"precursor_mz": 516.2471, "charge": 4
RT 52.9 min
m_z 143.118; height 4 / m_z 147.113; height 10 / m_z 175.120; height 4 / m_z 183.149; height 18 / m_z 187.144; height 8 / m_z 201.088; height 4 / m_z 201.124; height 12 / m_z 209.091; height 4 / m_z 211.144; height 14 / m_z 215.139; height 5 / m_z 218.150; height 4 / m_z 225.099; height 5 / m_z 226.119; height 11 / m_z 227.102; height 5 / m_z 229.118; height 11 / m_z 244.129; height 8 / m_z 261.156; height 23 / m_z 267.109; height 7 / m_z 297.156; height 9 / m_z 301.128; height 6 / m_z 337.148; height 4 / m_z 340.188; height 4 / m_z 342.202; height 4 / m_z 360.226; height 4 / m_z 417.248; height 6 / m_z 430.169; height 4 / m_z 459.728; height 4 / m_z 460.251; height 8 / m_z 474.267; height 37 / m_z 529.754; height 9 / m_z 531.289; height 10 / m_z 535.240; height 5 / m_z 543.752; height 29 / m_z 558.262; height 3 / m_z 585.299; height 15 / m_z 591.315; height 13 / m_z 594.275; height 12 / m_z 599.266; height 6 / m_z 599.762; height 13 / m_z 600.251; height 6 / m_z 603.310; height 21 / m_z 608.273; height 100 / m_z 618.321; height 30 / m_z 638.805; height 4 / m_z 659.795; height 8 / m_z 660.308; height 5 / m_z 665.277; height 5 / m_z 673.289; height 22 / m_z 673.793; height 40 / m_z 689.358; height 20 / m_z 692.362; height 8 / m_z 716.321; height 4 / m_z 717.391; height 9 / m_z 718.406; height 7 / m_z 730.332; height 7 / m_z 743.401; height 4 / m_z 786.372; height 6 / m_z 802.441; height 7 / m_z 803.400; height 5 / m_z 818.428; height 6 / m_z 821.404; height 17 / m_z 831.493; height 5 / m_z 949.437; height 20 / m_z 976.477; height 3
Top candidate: TREGNDLYHEMIEGGVNK (very strong)
Precursor mass error: +0.4 ppm | Backbone bonds with an ion: 13 of 17 | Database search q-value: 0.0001 | From protein: ATP synthase subunit beta (atpD, A0A3G8M5E6) | Neutral mass: 2060.959 Da | Stretches of unproven order: T1-N5
Identified fragments: 147.113 (y1); 261.156 (y2); 360.226 (y3); 417.248 (y4); 474.267 (y5); 603.310 (y6); 976.477 (y9); 638.805 (y11^2); 558.262 (b5); 673.289 (b6); 337.148 (b6^2); 786.372 (b7); 949.437 (b8); 543.752 (b9^2); 608.273 (b10^2); 673.793 (b11^2); 730.332 (b12^2); 244.129 (y2-NH3); 585.299 (y6-H2O); 535.240 (b9-NH3^2); 599.266 (b10-H2O^2); 599.762 (b10-NH3^2); 665.277 (b11-NH3^2); 201.124 (int DL-CO); 229.118 (int DL); 267.109 (int HE); 301.128 (int YH); 430.169 (int YHE)

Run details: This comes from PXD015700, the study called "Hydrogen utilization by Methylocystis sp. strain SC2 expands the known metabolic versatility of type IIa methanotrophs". organism=Methylocystis hydrogenophila. The sample: strain: SC2; material: cells. Digestion protease: trypsin. What were the spectra measured on? Q Exactive.